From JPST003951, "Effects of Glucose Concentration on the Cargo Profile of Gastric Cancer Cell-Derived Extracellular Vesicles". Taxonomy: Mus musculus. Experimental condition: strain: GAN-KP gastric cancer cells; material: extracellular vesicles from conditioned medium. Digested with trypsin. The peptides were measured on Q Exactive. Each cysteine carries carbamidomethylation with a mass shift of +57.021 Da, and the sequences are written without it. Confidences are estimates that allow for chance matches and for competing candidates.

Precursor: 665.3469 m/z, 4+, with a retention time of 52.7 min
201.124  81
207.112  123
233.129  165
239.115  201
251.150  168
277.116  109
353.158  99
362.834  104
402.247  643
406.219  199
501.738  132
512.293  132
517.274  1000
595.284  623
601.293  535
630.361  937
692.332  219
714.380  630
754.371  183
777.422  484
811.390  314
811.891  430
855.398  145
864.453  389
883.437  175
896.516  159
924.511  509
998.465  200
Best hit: SIREDLPIINSFFKDDQQSLHR 90%
Elemental formula: C117H184N34O37 | Theoretical neutral mass: 2657.3562 Da | Precursor error: +0.9 ppm | Intensity explained: 39% | Cleavages seen: 10 of 21 | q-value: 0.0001 | Source protein: Transport and Golgi organization protein 1 homolog (Mia3, Q8BI84) | Taxon: Mus musculus | Order taken from the database: S1-I2, R3-D5, S11-K14, D16-Q18, S19-R22
Peak assignments: 714.380 is b(6), 601.293 is b(5), 924.511 is b(8), 811.891 is y(13)++ M+1, 811.390 is y(13)++, 998.465 is y(8), 406.219 is b(7)++, 754.371 is y(12)++, 883.437 is y(7), 896.516 is a(8), 512.293 is y(4), 201.124 is b(2)